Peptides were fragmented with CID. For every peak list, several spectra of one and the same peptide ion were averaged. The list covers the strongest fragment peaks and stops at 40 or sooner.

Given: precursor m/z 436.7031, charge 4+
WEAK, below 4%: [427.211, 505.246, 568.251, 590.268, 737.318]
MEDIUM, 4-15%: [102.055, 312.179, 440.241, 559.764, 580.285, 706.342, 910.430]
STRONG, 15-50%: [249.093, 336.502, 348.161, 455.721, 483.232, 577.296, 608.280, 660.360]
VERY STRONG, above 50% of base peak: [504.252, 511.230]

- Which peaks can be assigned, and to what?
  312.179 y2 +HR | 440.241 y3 +Q | 577.296 y4 +H | 706.342 y5 +E | 427.211 y6++ +F | 910.430 y7 +G | 455.721 y7++ | 504.252 y8++ +P | 336.502 y8+++ | 249.093 b2 +TM(ox) | 348.161 b3 +V | 511.230 b4 +Y | 608.280 b5 +P | 737.318 b6 +E | 559.764 y9-H2O++ | 590.268 b5-H2O | 483.232 a4 | 580.285 a5 | 568.251 internal PGFEH | 102.055 imm E

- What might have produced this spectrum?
  TM(ox)VYPEPGFEHQHR (confident)

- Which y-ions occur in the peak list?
  y2, y3, y4, y5, y6, y7 and y8.

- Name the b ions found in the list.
  b2, b3, b4, b5 and b6.

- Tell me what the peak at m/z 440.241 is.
  The annotation at m/z 440.241 is y3, which stands for the last 3 residues (QHR), charge 1+.